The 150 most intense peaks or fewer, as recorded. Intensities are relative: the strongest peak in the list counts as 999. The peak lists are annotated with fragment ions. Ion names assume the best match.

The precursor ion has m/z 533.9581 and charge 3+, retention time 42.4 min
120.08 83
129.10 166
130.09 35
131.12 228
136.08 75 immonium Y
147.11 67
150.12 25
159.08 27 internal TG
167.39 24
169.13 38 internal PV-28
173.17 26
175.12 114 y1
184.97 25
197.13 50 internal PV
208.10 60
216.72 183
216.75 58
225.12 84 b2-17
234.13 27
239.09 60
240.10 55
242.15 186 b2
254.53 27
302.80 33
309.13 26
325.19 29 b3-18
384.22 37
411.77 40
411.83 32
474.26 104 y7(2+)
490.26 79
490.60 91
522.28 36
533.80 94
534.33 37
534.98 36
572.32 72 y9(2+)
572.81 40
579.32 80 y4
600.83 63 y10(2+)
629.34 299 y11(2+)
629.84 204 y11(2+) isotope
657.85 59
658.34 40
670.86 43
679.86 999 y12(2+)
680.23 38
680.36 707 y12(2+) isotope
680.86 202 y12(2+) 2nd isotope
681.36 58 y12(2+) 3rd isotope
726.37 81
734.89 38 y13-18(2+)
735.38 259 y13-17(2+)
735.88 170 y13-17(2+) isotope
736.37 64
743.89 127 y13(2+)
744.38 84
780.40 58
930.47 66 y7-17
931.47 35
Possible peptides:
#1 LQTGGPVPRDIYQR, probability 99%
Mods: none; Chemical formula: C70H114N22O21; Monoisotopic mass: 1598.8529 Da; Mass error: -0.3 ppm; Share of listed intensity explained: 64%; Bonds covered: 8 of 13; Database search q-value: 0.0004; From protein: MAP3K12-binding inhibitory protein 1 (Mbip, Q99LQ1); Taxon: Mus musculus; Observed mass: 1598.852 Da; Order taken from the database: P6-V7, P8-D10, I11-Q13

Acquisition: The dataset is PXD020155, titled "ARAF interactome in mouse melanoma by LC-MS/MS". The sample derives from Mus musculus. Conditions of this sample: strain: NRAS-mutated mouse melanoma cells; material: cultured melanoma cells; medium: HAM F-12 with 10% fetal bovine serum; extract: anti-ARAF immunoprecipitation, on-bead tryptic digest. Digestion: trypsin. Acquisition details: instrument Q Exactive HF-X, fragmentation HCD.